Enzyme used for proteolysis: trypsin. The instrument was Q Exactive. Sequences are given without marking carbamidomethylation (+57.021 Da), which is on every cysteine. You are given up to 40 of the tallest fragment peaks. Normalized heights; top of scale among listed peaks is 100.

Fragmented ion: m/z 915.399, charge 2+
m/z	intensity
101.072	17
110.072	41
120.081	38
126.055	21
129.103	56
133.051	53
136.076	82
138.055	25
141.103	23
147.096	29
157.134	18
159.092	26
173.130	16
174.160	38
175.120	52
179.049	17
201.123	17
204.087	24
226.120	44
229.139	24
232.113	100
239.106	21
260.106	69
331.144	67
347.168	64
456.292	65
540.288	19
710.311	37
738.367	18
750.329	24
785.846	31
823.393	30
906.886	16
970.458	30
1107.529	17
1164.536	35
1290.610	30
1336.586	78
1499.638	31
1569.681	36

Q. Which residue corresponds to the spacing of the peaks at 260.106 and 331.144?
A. Spacing 71.038 -> alanine (A), residue mass 71.037.

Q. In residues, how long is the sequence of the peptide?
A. The peptide has 16 residues.

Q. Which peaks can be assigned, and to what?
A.
* 175.12 = y1
* 347.17 = y3
* 710.31 = y6
* 823.39 = y7
* 970.46 = y8
* 1107.53 = y9
* 1164.54 = y10
* 1336.59 = y12
* 1499.64 = y13
* 750.33 = y13²⁺
* 785.85 = y14²⁺
* 260.11 = b2
* 331.14 = b3
* 232.11 = a2
* 906.89 = p-NH3²⁺
* 110.07 = imm H
* 120.08 = imm F
* 136.08 = imm Y

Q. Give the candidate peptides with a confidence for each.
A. {"CVAYGDGHFITFDGDR": "near certain, 99%"}